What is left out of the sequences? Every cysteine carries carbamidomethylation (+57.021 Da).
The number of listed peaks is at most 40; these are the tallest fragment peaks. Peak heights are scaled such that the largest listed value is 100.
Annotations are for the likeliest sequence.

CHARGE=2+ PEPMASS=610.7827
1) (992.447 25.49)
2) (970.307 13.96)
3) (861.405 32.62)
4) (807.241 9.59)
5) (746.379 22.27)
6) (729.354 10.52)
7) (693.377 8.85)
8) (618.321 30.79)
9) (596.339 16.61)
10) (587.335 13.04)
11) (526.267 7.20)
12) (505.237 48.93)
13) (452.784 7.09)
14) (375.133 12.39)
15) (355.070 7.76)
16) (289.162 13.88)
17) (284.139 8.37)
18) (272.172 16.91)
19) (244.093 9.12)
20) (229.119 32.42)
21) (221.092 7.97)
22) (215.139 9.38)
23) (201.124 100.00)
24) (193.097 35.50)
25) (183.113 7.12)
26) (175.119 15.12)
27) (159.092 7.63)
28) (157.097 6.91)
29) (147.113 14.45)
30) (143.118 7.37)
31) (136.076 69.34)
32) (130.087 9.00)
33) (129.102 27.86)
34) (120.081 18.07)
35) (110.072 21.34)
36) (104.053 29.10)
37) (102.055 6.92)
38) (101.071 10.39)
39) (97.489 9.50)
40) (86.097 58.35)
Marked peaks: y1 = 175.119, y3 = 289.162, y5 = 505.237, y6 = 618.321, y7 = 746.379, y8 = 861.405, y9 = 992.447, b2 = 229.119, y7-NH3 = 729.354, a2 = 201.124, internal-DQ = 244.093, internal-MDQ = 375.133, immonium L/I = 86.097, immonium Q = 101.071, immonium E = 102.055, immonium M = 104.053
Top candidate: DLMDQISEGGR
Reliability: 99%
Also possible: none found
Modifications: none | Formula: C48H81N15O20S | Theoretical neutral mass: 1219.5503 Da | Error: +0.4 ppm | Explained intensity: 56% | Cleavages seen: 7 of 10 | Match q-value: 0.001 | Residues the ladder does not order: D1-L2, S7-E8

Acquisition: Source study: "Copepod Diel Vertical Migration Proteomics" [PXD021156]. Sample details: organism: Pleuromamma xiphias; material: whole body (single copepod); setting: open ocean, subtropical Atlantic, plankton tow. Enzyme: trypsin. Tandem mass spectra were obtained on Q Exactive by means of HCD fragmentation.